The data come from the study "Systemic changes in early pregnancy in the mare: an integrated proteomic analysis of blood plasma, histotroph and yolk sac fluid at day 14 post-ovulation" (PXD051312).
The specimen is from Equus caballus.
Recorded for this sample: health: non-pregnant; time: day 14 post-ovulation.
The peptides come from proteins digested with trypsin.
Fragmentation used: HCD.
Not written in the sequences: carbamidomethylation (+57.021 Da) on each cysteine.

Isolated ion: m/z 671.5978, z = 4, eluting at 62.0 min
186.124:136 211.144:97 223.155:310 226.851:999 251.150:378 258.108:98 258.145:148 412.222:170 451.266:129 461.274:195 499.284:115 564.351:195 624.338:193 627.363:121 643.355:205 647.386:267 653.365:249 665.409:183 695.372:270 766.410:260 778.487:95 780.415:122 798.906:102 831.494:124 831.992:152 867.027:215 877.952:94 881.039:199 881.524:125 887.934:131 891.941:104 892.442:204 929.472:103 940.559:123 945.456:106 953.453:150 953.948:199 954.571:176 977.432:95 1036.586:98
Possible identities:
#1 HLSLLTIMSNRLCSQYAAYGKEK (confidence 0.99)
Precursor error: -0.0 ppm; Explained intensity: 46%; Backbone bonds with an ion: 11 of 22; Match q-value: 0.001; Organism: Equus caballus; Measured neutral mass: 2682.362 Da; Residues the ladder does not order: H1-L2, S3-L4, S9-Q15, G20-K23
Peak annotations:
461.27	y4+
624.34	y5+
695.37	y6+
766.41	y7+
929.47	y8+
887.93	y15++
953.45	y16++
251.15	b2+
451.27	b4+
564.35	b5+
665.41	b6+
778.49	b7+
877.95	b15++
258.15	y2-H2O+
647.39	b6-H2O+
223.16	a2+
186.12	int. GK
953.95	y16++ iso1